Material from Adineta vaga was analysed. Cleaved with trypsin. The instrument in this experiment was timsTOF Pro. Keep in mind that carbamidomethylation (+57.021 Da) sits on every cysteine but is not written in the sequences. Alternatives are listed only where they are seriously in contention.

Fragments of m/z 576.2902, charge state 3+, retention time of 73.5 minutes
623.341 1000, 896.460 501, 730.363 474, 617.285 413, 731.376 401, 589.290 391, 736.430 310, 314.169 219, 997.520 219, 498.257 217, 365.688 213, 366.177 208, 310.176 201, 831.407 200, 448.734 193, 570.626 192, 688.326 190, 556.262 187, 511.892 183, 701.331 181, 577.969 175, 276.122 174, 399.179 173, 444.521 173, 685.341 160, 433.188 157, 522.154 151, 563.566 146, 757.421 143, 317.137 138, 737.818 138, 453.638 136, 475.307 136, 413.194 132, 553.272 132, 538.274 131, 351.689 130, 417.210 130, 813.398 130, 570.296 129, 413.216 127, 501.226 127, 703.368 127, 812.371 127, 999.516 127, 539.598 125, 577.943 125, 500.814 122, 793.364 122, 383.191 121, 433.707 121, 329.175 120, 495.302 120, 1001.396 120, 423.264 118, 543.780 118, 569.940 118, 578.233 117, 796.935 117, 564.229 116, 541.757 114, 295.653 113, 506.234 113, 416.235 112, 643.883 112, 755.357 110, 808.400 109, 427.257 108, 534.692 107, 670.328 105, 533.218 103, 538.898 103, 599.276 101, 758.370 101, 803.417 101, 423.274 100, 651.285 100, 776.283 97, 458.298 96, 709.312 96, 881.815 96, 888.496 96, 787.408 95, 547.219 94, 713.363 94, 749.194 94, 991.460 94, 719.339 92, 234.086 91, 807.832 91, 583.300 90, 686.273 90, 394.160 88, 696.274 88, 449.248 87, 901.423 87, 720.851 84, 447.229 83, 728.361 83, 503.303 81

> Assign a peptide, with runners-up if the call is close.
FGHGAFLTCLEALYK (99%)

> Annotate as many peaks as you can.
310.176 = y2; 423.264 = y3; 623.341 = y5; 736.430 = y6; 896.460 = y7; 448.734 = y7^2; 997.520 = y8; 399.179 = b4; 617.285 = b6; 730.363 = b7; 365.688 = b7^2; 831.407 = b8; 991.460 = b9; 599.276 = b6-H2O; 813.398 = b8-H2O; 589.290 = a6; 570.296 = parent-H2O^3; 570.626 = parent-NH3^3; 413.194 = int(HGAF); 427.257 = int(LEAL)